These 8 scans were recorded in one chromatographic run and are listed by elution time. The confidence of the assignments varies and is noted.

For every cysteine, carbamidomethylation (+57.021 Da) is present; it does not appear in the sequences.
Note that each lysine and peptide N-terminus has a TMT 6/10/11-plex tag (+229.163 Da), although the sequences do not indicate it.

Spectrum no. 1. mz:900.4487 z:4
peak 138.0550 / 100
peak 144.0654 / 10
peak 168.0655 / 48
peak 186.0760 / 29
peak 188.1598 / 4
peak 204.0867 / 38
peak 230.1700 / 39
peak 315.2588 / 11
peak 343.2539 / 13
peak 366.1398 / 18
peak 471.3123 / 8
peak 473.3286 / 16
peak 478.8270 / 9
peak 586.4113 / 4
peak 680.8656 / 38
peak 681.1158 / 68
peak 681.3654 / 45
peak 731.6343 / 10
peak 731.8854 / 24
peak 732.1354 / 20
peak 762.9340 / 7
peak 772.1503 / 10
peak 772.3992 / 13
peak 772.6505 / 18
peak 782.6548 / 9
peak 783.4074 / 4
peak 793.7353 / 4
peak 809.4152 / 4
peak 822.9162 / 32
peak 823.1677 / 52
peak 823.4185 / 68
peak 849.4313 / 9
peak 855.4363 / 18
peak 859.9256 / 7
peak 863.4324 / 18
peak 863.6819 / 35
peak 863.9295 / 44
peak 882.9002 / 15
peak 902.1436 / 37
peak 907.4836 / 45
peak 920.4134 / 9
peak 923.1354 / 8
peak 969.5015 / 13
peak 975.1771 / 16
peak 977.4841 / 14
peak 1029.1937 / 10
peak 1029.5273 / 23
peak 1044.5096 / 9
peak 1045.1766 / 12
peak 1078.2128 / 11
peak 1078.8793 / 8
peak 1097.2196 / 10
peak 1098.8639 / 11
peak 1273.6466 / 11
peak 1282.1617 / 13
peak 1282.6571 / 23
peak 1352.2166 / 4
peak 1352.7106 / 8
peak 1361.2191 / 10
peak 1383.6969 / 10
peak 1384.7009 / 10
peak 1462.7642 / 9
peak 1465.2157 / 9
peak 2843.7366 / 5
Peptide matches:
1. IQCCETVNVCRDITRLPK plus an N-glycan near 876 Da; its composition is open, taking the precursor as the M+2 isotope peak	fairly high, 90%
Ions assigned:
| m/z | ion |
|---|---|
| 138.0550 | oxonium HexNAc fragment |
| 144.0654 | oxonium HexNAc fragment |
| 168.0655 | oxonium HexNAc-2H2O |
| 186.0760 | oxonium HexNAc-H2O |
| 204.0867 | oxonium HexNAc |
| 230.1700 | intact tag |
| 315.2588 | a(1) |
| 343.2539 | b(1) |
| 366.1398 | oxonium HexHexNAc |
| 471.3123 | b(2) |
| 473.3286 | y(2) |
| 478.8270 | y(6) 2+ |
| 586.4113 | y(3) |
| 680.8656 | Y0 4+ |
| 681.1158 | Y0 4+ 13C |
| 681.3654 | Y0 4+ 13C2 |
| 731.6343 | Y1 4+ |
| 731.8854 | Y1 4+ 13C |
| 732.1354 | Y1 4+ 13C2 |
| 822.9162 | Y3 4+ |
| 823.1677 | Y3 4+ 13C |
| 823.4185 | Y3 4+ 13C2 |
| 863.4324 | Y4 4+ |
| 863.6819 | Y4 4+ 13C |
| 863.9295 | Y4 4+ 13C2 |
| 882.9002 | b(12) 2+ |
| 907.4836 | Y0 3+ |
| 920.4134 | b(5) |
| 975.1771 | Y1 3+ |

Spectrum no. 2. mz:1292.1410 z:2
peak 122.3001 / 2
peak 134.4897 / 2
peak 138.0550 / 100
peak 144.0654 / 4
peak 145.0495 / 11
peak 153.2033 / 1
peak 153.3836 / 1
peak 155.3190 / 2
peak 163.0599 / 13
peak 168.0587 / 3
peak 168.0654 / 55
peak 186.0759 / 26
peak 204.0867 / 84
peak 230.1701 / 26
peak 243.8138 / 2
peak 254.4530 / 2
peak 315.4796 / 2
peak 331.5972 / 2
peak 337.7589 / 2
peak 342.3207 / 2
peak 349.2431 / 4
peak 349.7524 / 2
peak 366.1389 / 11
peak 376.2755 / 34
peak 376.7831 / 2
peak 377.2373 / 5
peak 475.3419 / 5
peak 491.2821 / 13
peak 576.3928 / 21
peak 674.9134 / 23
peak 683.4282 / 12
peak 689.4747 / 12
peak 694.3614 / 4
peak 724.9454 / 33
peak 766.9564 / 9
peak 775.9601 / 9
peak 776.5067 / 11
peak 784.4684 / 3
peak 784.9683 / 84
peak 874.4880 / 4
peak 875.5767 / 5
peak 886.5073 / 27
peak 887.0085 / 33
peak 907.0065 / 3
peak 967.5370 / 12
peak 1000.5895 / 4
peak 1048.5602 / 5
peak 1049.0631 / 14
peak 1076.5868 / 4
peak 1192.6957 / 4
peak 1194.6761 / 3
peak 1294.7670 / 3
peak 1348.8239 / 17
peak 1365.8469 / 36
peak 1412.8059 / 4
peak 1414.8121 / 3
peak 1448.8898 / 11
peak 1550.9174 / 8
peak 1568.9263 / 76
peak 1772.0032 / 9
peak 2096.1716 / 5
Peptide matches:
1. FN[Glycan:HexNAc2Hex5]VSLTVK via the M+1 peak	fairly high, 90%
Bond coverage: 7 of 7 | Order not fixed by the main ion series: none
Ions assigned:
| m/z | ion |
|---|---|
| 138.0550 | oxonium HexNAc fragment |
| 144.0654 | oxonium HexNAc fragment |
| 168.0654 | oxonium HexNAc-2H2O |
| 186.0759 | oxonium HexNAc-H2O |
| 204.0867 | oxonium HexNAc |
| 230.1701 | intact tag |
| 349.2431 | a(1) |
| 366.1389 | oxonium HexHexNAc |
| 376.2755 | y(1) |
| 377.2373 | b(1) |
| 475.3419 | y(2) |
| 491.2821 | b(2) |
| 576.3928 | y(3) |
| 683.4282 | Y0 2+ |
| 689.4747 | y(4) |
| 776.5067 | y(5) |
| 784.9683 | Y1 2+ |
| 874.4880 | b(6)-NH3 |
| 875.5767 | y(6) |
| 886.5073 | Y2 2+ |
| 887.0085 | Y2 2+ 13C |
| 967.5370 | Y3 2+ |
| 1048.5602 | Y4 2+ |
| 1049.0631 | Y4 2+ 13C |
| 1365.8469 | Y0 |
| 1568.9263 | Y1 |
| 1772.0032 | Y2 |

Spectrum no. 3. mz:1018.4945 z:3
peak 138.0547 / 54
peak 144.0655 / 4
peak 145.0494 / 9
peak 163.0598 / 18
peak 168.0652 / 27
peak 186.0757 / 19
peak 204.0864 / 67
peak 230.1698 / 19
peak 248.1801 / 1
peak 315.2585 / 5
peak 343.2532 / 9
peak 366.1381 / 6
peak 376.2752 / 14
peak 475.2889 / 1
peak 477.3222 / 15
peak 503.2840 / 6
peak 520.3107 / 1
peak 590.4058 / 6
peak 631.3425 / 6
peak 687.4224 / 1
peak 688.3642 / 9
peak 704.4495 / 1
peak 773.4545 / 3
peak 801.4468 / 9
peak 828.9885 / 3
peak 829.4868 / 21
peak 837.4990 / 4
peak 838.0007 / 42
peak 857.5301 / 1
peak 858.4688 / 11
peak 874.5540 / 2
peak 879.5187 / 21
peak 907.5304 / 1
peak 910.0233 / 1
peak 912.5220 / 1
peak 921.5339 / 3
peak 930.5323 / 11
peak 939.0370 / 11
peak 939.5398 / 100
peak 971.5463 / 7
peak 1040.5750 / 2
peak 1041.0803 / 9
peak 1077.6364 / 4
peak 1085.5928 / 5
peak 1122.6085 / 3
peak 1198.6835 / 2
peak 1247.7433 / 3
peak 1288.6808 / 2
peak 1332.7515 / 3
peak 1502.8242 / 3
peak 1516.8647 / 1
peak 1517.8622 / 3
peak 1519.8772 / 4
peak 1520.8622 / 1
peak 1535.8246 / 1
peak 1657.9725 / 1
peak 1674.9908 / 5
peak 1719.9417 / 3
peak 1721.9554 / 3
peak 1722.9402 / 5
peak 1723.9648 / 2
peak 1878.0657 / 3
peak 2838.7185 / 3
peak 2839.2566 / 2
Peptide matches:
1. LCQGLGLN[Glycan:HexNAc2Hex6]LTK	fairly high, 90%
Bond coverage: 10 of 10 | Order not fixed by the main ion series: none
Ions assigned:
| m/z | ion |
|---|---|
| 138.0547 | oxonium HexNAc fragment |
| 144.0655 | oxonium HexNAc fragment |
| 168.0652 | oxonium HexNAc-2H2O |
| 186.0757 | oxonium HexNAc-H2O |
| 204.0864 | oxonium HexNAc |
| 230.1698 | intact tag |
| 315.2585 | a(1) |
| 343.2532 | b(1) |
| 366.1381 | oxonium HexHexNAc |
| 376.2752 | y(1) |
| 475.2889 | a(2) |
| 477.3222 | y(2) |
| 503.2840 | b(2) |
| 590.4058 | y(3) |
| 631.3425 | b(3) |
| 687.4224 | y(4)-NH3 |
| 688.3642 | b(4) |
| 704.4495 | y(4) |
| 773.4545 | a(5) |
| 801.4468 | b(5) |
| 838.0007 | Y0 2+ |
| 857.5301 | y(6)-NH3 |
| 858.4688 | b(6) |
| 874.5540 | y(6) |
| 939.5398 | Y1 2+ |
| 971.5463 | b(7) |
| 1041.0803 | Y2 2+ |
| 1085.5928 | b(8) |
| 1198.6835 | b(9) |
| 1332.7515 | y(10) |
| 1674.9908 | Y0 |
| 1878.0657 | Y1 |

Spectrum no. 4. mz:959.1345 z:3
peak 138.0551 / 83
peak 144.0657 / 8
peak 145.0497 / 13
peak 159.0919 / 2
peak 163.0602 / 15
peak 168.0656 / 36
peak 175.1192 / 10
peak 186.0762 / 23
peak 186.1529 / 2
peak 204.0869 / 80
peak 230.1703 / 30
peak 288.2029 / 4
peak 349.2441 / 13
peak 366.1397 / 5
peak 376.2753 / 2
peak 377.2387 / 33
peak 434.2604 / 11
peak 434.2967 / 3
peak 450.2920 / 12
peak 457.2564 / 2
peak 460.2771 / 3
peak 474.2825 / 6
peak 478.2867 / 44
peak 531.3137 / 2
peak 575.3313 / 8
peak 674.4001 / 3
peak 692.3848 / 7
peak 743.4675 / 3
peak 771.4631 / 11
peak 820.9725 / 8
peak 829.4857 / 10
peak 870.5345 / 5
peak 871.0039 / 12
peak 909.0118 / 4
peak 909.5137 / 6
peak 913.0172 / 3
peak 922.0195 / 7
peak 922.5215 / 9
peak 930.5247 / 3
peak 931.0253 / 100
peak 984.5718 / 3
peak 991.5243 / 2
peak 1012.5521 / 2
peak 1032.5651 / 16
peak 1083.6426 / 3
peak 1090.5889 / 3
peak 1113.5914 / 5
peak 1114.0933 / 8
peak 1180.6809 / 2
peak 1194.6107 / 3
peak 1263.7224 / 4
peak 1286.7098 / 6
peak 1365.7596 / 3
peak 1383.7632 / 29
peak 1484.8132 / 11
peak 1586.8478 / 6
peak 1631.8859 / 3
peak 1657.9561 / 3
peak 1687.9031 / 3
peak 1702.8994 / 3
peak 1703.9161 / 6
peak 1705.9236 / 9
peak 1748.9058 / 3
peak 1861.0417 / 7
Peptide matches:
1. FTPPVVN[Glycan:HexNAc2Hex5]VTWLR via the M+1 peak	fairly high, 90%
Bond coverage: 9 of 11 | Order not fixed by the main ion series: P3-V5
Ions assigned:
| m/z | ion |
|---|---|
| 138.0551 | oxonium HexNAc fragment |
| 144.0657 | oxonium HexNAc fragment |
| 159.0919 | imm. W |
| 168.0656 | oxonium HexNAc-2H2O |
| 175.1192 | y(1) |
| 186.0762 | oxonium HexNAc-H2O |
| 204.0869 | oxonium HexNAc |
| 230.1703 | intact tag |
| 288.2029 | y(2) |
| 349.2441 | a(1) |
| 366.1397 | oxonium HexHexNAc |
| 377.2387 | b(1) |
| 450.2920 | a(2) |
| 457.2564 | y(3)-NH3 |
| 460.2771 | b(2)-H2O |
| 474.2825 | y(3) |
| 478.2867 | b(2) |
| 674.4001 | y(5) |
| 743.4675 | a(5) |
| 771.4631 | b(5) |
| 829.4857 | Y0 2+ |
| 870.5345 | b(6) |
| 931.0253 | Y1 2+ |
| 984.5718 | b(7) |
| 1032.5651 | Y2 2+ |
| 1083.6426 | b(8) |
| 1113.5914 | Y3 2+ |
| 1114.0933 | Y3 2+ 13C |
| 1180.6809 | y(10) |
| 1194.6107 | Y4 2+ |
| 1263.7224 | y(11)-H2O |
| 1657.9561 | Y0 |
| 1861.0417 | Y1 |

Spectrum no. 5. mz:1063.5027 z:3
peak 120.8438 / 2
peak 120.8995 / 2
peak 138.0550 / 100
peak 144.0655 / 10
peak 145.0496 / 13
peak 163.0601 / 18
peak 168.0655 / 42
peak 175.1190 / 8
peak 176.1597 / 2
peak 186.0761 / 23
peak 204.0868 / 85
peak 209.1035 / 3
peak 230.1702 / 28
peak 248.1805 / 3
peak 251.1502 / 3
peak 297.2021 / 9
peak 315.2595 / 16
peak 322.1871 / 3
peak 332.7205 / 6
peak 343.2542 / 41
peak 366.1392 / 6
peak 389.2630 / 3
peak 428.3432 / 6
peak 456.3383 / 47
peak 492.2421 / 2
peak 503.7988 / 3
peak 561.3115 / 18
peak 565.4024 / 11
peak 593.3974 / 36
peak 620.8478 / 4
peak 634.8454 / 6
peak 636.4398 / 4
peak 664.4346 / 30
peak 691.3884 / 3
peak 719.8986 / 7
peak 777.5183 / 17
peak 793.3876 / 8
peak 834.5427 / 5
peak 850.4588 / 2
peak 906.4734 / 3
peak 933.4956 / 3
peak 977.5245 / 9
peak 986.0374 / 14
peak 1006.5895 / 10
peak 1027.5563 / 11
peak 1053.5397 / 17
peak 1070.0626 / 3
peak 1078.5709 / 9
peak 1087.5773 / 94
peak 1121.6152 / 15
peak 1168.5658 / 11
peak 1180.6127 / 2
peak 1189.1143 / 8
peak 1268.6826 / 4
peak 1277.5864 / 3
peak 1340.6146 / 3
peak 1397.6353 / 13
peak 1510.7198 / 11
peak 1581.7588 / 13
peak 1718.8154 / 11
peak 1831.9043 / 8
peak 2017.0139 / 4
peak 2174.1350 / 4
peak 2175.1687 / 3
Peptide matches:
1. LLHALGGDDFLGMLN[Glycan:HexNAc2Hex5]R via the M+1 peak	fairly high, 90%
Bond coverage: 12 of 15 | Order not fixed by the main ion series: G7-D8, M13-N15
Ions assigned:
| m/z | ion |
|---|---|
| 138.0550 | oxonium HexNAc fragment |
| 144.0655 | oxonium HexNAc fragment |
| 168.0655 | oxonium HexNAc-2H2O |
| 175.1190 | y(1) |
| 186.0761 | oxonium HexNAc-H2O |
| 204.0868 | oxonium HexNAc |
| 209.1035 | int HA |
| 230.1702 | intact tag |
| 251.1502 | int LH |
| 297.2021 | b(3) 2+ |
| 315.2595 | a(1) |
| 322.1871 | int LHA |
| 332.7205 | b(4) 2+ |
| 343.2542 | b(1) |
| 366.1392 | oxonium HexHexNAc |
| 389.2630 | b(5) 2+ |
| 428.3432 | a(2) |
| 456.3383 | b(2) |
| 503.7988 | b(8) 2+ |
| 561.3115 | b(9) 2+ |
| 565.4024 | a(3) |
| 593.3974 | b(3) |
| 634.8454 | b(10) 2+ |
| 636.4398 | a(4) |
| 664.4346 | b(4) |
| 691.3884 | b(11) 2+ |
| 719.8986 | b(12) 2+ |
| 777.5183 | b(5) |
| 834.5427 | b(6) |
| 850.4588 | y(7) |
| 986.0374 | Y0 2+ |
| 1006.5895 | b(8) |
| 1087.5773 | Y1 2+ |
| 1121.6152 | b(9) |
| 1189.1143 | Y2 2+ |
| 1268.6826 | b(10) |
| 2174.1350 | Y1 |

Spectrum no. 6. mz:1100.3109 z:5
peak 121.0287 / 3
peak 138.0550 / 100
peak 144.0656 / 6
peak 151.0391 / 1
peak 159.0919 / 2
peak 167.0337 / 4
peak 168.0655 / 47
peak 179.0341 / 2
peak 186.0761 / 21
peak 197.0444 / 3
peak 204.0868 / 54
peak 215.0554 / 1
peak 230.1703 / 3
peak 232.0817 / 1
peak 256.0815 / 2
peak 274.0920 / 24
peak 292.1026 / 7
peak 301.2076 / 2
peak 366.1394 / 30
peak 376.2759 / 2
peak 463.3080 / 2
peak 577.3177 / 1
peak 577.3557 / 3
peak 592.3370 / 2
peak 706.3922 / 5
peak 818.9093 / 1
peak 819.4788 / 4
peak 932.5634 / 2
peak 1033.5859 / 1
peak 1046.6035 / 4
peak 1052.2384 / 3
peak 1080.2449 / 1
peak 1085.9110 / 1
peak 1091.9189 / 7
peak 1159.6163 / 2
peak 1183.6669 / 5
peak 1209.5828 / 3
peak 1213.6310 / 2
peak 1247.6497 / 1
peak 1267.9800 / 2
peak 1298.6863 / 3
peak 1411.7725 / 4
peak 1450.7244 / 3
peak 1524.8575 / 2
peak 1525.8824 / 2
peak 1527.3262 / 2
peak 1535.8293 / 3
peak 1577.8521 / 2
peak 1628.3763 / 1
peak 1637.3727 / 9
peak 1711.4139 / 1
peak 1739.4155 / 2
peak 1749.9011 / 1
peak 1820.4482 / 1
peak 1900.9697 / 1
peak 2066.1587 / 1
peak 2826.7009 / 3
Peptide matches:
1. AFENVTDLQWLILDHNLLENSK carrying about 2426 Da of N-glycan of unsettled composition, taking the precursor as the M+1 isotope peak	fairly high, 90%
Ions assigned:
| m/z | ion |
|---|---|
| 138.0550 | oxonium HexNAc fragment |
| 144.0656 | oxonium HexNAc fragment |
| 159.0919 | imm. W |
| 168.0655 | oxonium HexNAc-2H2O |
| 186.0761 | oxonium HexNAc-H2O |
| 204.0868 | oxonium HexNAc |
| 230.1703 | intact tag |
| 301.2076 | b(1) |
| 366.1394 | oxonium HexHexNAc |
| 376.2759 | y(1) |
| 463.3080 | y(2) |
| 577.3177 | b(3) |
| 577.3557 | y(3) |
| 592.3370 | y(8) 2+ |
| 706.3922 | y(4) |
| 819.4788 | y(5) |
| 932.5634 | y(6) |
| 1046.6035 | y(7) |
| 1091.9189 | Y1 3+ |
| 1159.6163 | Y2 3+ |
| 1183.6669 | y(8) |
| 1213.6310 | Y3 3+ |
| 1247.6497 | b(9) |
| 1298.6863 | y(9) |
| 1411.7725 | y(10) |
| 1524.8575 | y(11) |
| 1535.8293 | Y0 2+ |
| 1637.3727 | Y1 2+ |
| 1900.9697 | Y4 2+ |

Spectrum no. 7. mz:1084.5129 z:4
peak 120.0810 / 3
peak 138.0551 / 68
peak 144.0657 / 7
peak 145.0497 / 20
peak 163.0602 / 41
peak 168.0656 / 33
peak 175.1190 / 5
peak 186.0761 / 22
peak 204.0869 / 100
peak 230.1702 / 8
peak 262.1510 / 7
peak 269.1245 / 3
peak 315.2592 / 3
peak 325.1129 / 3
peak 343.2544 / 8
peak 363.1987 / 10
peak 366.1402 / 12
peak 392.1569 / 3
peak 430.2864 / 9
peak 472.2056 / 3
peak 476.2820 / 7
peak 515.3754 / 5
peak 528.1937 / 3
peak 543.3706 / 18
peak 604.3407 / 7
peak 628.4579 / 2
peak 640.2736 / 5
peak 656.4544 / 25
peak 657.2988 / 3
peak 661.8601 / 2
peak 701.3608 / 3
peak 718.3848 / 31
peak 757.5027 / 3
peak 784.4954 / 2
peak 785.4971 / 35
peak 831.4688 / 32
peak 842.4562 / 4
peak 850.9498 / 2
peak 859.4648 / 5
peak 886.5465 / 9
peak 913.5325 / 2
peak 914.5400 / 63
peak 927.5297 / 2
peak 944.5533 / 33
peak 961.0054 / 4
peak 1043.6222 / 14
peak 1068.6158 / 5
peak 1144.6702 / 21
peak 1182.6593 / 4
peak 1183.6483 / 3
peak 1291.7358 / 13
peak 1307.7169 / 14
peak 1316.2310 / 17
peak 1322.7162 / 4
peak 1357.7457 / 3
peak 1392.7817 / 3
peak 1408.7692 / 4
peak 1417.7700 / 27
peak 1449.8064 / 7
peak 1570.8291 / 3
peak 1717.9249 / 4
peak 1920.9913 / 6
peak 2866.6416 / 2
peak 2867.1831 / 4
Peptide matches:
1. LSLLEEPGN[Glycan:HexNAc2Hex8]GTFTVILNQLTSR via the M+1 peak	fairly high, 90%
Bond coverage: 20 of 21 | Order not fixed by the main ion series: P7-G8
Ions assigned:
| m/z | ion |
|---|---|
| 120.0810 | imm. F |
| 138.0551 | oxonium HexNAc fragment |
| 144.0657 | oxonium HexNAc fragment |
| 168.0656 | oxonium HexNAc-2H2O |
| 175.1190 | y(1) |
| 186.0761 | oxonium HexNAc-H2O |
| 204.0869 | oxonium HexNAc |
| 230.1702 | intact tag |
| 262.1510 | y(2) |
| 269.1245 | int PGN |
| 315.2592 | a(1) |
| 343.2544 | b(1) |
| 363.1987 | y(3) |
| 366.1402 | oxonium HexHexNAc |
| 430.2864 | b(2) |
| 476.2820 | y(4) |
| 515.3754 | a(3) |
| 528.1937 | oxonium Hex2HexNAc |
| 543.3706 | b(3) |
| 604.3407 | y(5) |
| 628.4579 | a(4) |
| 656.4544 | b(4) |
| 701.3608 | y(6)-NH3 |
| 718.3848 | y(6) |
| 757.5027 | a(5) |
| 785.4971 | b(5) |
| 831.4688 | y(7) |
| 850.9498 | y(16)-NH3 2+ |
| 859.4648 | y(16) 2+ |
| 886.5465 | a(6) |
| 914.5400 | b(6) |
| 927.5297 | y(8)-NH3 |
| 944.5533 | y(8) |
| 1043.6222 | y(9) |
| 1068.6158 | b(8) |
| 1144.6702 | y(10) |
| 1182.6593 | b(9) |
| 1291.7358 | y(11) |
| 1316.2310 | Y0 2+ |
| 1322.7162 | b(11)-H2O |
| 1392.7817 | y(12) |
| 1417.7700 | Y1 2+ |
| 1449.8064 | y(13) |
| 1570.8291 | b(13)-H2O |
| 1717.9249 | y(16) |

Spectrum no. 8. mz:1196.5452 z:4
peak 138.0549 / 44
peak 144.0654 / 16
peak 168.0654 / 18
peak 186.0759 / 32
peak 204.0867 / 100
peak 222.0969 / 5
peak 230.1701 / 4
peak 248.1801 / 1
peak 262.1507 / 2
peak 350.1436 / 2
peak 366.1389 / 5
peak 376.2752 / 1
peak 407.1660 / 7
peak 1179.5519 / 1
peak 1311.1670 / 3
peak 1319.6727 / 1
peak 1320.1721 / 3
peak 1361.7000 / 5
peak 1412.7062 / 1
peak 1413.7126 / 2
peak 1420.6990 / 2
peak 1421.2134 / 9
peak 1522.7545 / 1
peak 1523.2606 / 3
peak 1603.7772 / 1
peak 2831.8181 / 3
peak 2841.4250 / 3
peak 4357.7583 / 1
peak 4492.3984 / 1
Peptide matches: unassigned

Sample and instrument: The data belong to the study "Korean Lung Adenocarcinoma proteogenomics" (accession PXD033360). This one is from Homo sapiens. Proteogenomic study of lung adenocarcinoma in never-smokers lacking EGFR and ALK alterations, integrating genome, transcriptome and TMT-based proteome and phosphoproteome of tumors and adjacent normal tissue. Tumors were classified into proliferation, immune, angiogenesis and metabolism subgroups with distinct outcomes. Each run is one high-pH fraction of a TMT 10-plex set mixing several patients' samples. Conditions of this sample: material: lung tissue; clinical group: never-smoker lung adenocarcinoma without EGFR or ALK alteration; extract: tryptic peptides, high-pH reversed-phase fraction, global proteome; fraction: 19. Protease used: trypsin. Recorded with HCD fragmentation (instrument: Q Exactive).